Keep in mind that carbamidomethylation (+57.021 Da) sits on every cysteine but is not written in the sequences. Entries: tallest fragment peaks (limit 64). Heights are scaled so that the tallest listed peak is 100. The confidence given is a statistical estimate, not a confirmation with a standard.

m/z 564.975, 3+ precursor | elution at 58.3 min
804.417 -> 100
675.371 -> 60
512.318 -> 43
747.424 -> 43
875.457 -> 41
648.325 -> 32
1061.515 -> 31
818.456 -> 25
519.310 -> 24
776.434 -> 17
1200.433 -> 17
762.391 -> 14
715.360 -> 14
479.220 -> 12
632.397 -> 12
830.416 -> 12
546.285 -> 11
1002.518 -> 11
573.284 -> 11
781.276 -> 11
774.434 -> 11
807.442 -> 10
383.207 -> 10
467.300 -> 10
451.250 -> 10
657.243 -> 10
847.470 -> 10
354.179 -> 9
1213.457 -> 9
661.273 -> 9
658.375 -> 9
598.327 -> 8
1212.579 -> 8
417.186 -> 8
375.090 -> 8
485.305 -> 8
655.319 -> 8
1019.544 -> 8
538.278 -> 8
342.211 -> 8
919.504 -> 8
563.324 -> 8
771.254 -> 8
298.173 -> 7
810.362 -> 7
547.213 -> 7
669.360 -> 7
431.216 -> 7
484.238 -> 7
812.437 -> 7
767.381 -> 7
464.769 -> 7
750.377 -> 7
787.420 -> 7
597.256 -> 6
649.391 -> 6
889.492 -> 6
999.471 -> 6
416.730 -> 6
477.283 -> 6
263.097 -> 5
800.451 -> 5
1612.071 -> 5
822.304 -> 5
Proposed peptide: RLIEYEAADLTTLGK (99%)
Modifications: none
Explained intensity: 44%
Residues whose order the peaks leave open: R1-E4, T11-K15
Explained peaks:
mz,ion
512.318,b4
519.310,y5
632.397,y6
675.371,b5
747.424,y7
800.451,y8-H2O
804.417,b6
818.456,y8
875.457,b7
889.492,y9
1061.515,b9

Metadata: Digestion of the proteins employed trypsin. What were the spectra measured on? timsTOF Pro.